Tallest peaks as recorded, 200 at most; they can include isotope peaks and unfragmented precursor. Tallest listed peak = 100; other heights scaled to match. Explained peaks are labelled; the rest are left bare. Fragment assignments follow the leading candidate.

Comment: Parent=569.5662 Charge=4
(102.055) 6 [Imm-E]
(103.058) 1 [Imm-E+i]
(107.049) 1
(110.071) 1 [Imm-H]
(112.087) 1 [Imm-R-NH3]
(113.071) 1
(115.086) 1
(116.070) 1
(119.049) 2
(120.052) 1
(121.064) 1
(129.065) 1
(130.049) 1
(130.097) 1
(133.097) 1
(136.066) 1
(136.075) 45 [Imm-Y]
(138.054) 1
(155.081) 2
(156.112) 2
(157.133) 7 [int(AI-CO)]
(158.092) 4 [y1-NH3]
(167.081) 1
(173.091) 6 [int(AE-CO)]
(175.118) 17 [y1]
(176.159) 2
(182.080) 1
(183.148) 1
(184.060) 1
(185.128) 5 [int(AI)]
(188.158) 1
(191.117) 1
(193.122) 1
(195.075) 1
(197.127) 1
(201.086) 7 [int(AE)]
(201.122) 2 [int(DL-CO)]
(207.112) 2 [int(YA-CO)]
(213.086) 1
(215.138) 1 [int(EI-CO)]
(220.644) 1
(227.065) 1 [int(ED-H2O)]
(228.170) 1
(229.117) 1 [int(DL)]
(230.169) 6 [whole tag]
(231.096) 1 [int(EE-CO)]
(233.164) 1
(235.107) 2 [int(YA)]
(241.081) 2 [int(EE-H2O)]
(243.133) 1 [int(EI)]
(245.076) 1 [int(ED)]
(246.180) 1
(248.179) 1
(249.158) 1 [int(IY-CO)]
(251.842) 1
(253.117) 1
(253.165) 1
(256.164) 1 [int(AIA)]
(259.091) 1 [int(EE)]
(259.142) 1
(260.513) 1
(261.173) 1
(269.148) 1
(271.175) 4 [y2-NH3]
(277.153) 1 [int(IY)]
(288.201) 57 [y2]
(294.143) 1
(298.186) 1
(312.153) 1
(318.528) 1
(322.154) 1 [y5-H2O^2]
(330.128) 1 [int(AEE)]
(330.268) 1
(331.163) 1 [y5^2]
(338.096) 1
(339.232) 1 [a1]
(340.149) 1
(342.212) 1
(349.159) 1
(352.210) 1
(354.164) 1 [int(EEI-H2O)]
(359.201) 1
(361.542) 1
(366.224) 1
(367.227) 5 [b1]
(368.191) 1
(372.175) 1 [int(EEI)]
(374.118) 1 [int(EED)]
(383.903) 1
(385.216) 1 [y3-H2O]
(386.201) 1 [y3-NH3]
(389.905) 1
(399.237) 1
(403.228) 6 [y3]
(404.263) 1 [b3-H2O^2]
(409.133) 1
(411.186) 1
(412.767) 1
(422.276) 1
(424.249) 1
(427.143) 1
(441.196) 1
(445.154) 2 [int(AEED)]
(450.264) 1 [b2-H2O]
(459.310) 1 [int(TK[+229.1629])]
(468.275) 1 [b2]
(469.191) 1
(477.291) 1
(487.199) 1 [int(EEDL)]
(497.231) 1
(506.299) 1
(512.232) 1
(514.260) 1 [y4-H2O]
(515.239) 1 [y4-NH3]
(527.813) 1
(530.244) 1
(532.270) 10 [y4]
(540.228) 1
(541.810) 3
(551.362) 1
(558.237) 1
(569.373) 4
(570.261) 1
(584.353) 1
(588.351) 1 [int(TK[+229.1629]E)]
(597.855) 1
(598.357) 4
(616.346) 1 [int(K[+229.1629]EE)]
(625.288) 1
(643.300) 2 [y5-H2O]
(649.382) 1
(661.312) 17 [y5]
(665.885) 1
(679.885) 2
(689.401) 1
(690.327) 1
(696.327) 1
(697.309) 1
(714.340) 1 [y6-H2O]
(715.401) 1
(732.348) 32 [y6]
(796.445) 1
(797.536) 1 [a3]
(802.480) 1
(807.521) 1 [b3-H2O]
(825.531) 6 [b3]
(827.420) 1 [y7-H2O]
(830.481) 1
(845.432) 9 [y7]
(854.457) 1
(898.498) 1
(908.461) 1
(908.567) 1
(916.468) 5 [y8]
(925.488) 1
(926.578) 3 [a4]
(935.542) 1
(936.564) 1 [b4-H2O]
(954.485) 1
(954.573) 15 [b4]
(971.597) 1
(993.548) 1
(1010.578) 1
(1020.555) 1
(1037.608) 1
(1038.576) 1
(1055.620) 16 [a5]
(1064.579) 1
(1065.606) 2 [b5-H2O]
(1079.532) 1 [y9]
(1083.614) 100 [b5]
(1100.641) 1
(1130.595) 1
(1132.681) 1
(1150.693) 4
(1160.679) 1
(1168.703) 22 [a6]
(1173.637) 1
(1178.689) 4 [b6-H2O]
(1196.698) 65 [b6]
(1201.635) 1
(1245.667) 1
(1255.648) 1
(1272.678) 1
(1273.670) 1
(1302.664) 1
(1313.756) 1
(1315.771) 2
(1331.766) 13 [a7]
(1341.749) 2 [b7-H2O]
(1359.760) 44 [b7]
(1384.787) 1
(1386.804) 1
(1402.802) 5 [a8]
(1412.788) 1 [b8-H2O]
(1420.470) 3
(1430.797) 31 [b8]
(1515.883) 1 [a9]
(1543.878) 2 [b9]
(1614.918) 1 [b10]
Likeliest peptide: [+229.1629]-HTK[+229.1629]EEIYAIAEEDLR
Estimated probability: 0.99
Modifications: a TMT 6/10/11-plex tag on the N-terminus and a TMT 6/10/11-plex tag on K3; Molecular formula: C95[13C]8H165N23[15N]2O32; Monoisotopic mass: 2274.2262 Da; Intensity explained: 90%; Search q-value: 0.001

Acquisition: The sample was taken from Nematostella vectensis. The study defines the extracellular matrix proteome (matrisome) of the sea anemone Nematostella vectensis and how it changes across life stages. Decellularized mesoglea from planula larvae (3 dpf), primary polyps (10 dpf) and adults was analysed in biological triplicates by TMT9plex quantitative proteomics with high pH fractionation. Proteolysis: trypsin. MS used: Q Exactive.